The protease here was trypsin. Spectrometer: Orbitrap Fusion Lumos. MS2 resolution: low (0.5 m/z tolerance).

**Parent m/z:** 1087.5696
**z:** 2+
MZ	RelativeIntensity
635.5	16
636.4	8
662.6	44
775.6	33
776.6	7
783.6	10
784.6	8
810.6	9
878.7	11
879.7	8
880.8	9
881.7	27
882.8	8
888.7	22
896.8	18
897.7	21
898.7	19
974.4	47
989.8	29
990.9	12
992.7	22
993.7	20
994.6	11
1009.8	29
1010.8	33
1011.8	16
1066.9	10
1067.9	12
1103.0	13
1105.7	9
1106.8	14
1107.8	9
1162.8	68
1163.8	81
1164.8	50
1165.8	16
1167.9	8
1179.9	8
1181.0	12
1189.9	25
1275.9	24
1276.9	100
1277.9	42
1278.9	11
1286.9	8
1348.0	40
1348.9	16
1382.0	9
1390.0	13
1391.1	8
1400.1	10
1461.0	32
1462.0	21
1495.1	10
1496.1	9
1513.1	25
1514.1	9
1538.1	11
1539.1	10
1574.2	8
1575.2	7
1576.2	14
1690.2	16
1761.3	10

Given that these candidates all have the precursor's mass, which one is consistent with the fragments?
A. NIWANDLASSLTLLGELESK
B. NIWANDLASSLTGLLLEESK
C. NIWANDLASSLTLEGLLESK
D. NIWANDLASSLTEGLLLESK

Answer A: NIWANDLASSLTLLGELESK.

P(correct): 99%
Labelled peaks: 662.6 [y6] | 775.6 [y7] | 888.7 [y8] | 989.8 [y9] | 1103.0 [y10] | 1189.9 [y11] | 1276.9 [y12] | 1348.0 [y13] | 1461.0 [y14] | 1576.2 [y15] | 1690.2 [y16] | 1761.3 [y17] | 974.4 [y18++] | 898.7 [b8] | 1286.9 [b12] | 1400.1 [b13] | 1513.1 [b14] | 810.6 [b7-NH3] | 1167.9 [b11-H2O] | 1382.0 [b13-H2O] | 1495.1 [b14-H2O] | 776.6 [y7 M+1] | 990.9 [y9 M+1] | 1277.9 [y12 M+1] | 1348.9 [y13 M+1] | 1462.0 [y14 M+1] | 1496.1 [b14-H2O M+1] | 1514.1 [b14 M+1]